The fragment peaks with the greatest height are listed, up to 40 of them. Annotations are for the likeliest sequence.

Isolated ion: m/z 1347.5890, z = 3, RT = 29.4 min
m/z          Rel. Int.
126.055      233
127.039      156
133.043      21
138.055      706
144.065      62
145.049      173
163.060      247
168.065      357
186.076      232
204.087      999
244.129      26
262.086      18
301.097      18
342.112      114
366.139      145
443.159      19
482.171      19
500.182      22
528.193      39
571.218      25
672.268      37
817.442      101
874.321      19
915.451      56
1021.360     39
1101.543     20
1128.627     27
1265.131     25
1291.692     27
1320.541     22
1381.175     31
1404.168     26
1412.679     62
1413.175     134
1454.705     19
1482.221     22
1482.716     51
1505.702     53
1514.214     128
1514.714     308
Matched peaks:
* 204.087 = HexNAc oxonium
* 138.055 = HexNAc fragment oxonium
* 168.065 = HexNAc-2H2O oxonium
* 1514.714 = Y1++ 13C
* 186.076 = HexNAc-H2O oxonium
* 366.139 = HexHexNAc oxonium
* 1413.175 = Y0++ 13C
* 1514.214 = Y1++
* 342.112 = y2
* 817.442 = b8
* 1412.679 = Y0++
* 144.065 = HexNAc fragment oxonium
* 528.193 = Hex2HexNAc oxonium
* 1021.360 = y9
* 672.268 = y6
* 1128.627 = b11
* 1291.692 = b12
* 244.129 = int DK
* 571.218 = y5
* 500.182 = y4
* 1320.541 = y12
* 133.043 = imm. C(cam)
* 874.321 = y8
* 482.171 = y4-H2O
* 443.159 = y3
* 262.086 = int TC(+57.02)
Putative peptide: TVDKSTGKPTLYN(+1216.42)VSLVM(+15.99)SDTAGTC(+57.02)Y
Assignment confidence: 90%
PTMs: an N-glycan of composition HexNAc2Hex5 on N13, oxidation on M18 and carbamidomethylation on C25; Chemical formula: C166H270N32O79S2; Theoretical neutral mass: 4039.7535 Da; Precursor mass error: -2.1 ppm; Share of listed intensity explained: 77%; Taxon: Homo sapiens; Observed mass: 4039.745 Da; Order taken from the database: T1-K8, P9-L11, N13-V14, S15-V17, S19-D20, C25-Y26

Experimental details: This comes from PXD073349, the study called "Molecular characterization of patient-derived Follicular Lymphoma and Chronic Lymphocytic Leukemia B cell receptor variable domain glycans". Organism: Homo sapiens. Conditions of this sample: material: B cell receptor immunoglobulin (gel band); isotype: IgM. Enzyme: trypsin. MS/MS acquired on Orbitrap Exploris 480.